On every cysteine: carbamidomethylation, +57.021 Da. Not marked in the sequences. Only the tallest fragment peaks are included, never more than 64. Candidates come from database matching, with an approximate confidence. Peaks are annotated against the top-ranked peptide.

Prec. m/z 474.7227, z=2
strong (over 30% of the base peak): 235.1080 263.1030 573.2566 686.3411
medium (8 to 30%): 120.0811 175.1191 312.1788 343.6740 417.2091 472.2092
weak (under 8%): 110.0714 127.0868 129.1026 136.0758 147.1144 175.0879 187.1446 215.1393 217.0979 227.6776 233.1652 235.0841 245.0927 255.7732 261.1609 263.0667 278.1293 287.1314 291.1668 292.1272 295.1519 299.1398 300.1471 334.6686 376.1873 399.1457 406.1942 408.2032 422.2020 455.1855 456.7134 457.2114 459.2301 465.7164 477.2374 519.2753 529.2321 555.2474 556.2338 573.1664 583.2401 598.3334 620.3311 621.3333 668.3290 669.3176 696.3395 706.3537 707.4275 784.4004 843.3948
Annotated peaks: 175.1191 y1, 312.1788 y2, 472.2092 y3, 573.2566 y4, 287.1314 y4++, 686.3411 y5, 343.6740 y5++, 417.2091 y6++, 263.1030 b2, 376.1873 b3, 477.2374 b4, 295.1519 y2-NH3, 455.1855 y3-NH3, 555.2474 y4-H2O, 556.2338 y4-NH3, 278.1293 y4-H2O++, 668.3290 y5-H2O, 669.3176 y5-NH3, 334.6686 y5-H2O++, 408.2032 y6-H2O++, 245.0927 b2-H2O, 235.1080 a2, 465.7164 precursor-H2O++, 187.1446 internal LT-CO, 215.1393 internal LT, 233.1652 internal FL-CO, 261.1609 internal FL, 399.1457 internal TCH, 110.0714 immonium H, 120.0811 immonium F
Putative IDs:
* DFLTCHR (99%)
PTMs: only the fixed ones; Molecular formula: C40H61N13O12S; Monoisotopic mass: 947.4283 Da; Precursor error: +2.6 ppm; Explained intensity: 88%; Bond coverage: 6 of 6; Organism: Homo sapiens; Order not fixed by the main ion series: none

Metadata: The sample analysed here came from Homo sapiens. Sample conditions: material: colon biopsy tissue; clinical group: severe ulcerative colitis; treatment: none (no infliximab history). Enzyme: trypsin. Mass spectrometer: Orbitrap Exploris 480. Fragmentation method: HCD.